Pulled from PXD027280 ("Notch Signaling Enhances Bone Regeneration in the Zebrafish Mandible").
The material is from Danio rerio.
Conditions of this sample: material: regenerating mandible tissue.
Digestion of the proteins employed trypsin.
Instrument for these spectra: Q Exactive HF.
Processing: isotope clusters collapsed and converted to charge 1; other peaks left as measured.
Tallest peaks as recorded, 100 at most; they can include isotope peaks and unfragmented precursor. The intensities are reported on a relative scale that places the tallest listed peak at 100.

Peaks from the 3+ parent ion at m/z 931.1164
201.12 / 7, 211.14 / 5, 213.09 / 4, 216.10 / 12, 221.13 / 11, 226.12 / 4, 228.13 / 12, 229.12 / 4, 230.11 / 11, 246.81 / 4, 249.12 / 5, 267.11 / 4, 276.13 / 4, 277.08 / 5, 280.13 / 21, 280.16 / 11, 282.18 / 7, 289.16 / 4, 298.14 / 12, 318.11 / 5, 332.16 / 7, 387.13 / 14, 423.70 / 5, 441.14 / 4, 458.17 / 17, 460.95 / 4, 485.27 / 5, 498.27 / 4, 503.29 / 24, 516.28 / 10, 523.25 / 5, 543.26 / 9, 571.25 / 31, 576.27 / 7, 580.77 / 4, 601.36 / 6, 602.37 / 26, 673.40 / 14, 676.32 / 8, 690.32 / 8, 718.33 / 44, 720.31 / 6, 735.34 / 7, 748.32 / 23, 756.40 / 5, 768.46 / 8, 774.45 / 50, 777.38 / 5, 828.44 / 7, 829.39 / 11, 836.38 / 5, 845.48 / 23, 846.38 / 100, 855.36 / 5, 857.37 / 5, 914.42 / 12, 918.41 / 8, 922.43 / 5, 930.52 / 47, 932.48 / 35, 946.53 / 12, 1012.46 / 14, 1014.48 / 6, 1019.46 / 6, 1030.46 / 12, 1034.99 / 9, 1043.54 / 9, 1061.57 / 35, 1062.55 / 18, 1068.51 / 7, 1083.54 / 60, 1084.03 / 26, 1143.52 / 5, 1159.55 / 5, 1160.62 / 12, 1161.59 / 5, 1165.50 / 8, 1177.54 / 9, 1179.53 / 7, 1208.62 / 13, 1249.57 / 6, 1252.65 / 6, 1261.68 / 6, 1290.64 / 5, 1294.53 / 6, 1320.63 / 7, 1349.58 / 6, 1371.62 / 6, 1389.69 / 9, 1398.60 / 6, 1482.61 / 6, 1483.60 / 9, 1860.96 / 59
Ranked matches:
  NTPSIYGLC(+57.02)MTEYTVDTATAVTLNR [90%]
PTMs: carbamidomethylation on C9
Elemental formula: C119H191N31O42S2
Theoretical neutral mass: 2790.3204 Da
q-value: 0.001
Species: Danio rerio
Fragment annotation: 289.16 = y2 +NR, 503.29 = y4 +TL, 602.37 = y5 +V, 673.40 = y6 +A, 774.45 = y7 +T, 845.48 = y8 +A, 946.53 = y9 +T, 1061.57 = y10 +D, 1160.62 = y11 +V, 1261.68 = y12 +T, 216.10 = b2 +NT, 1043.54 = y10-H2O, 828.44 = b8-H2O, 1349.58 = b12-H2O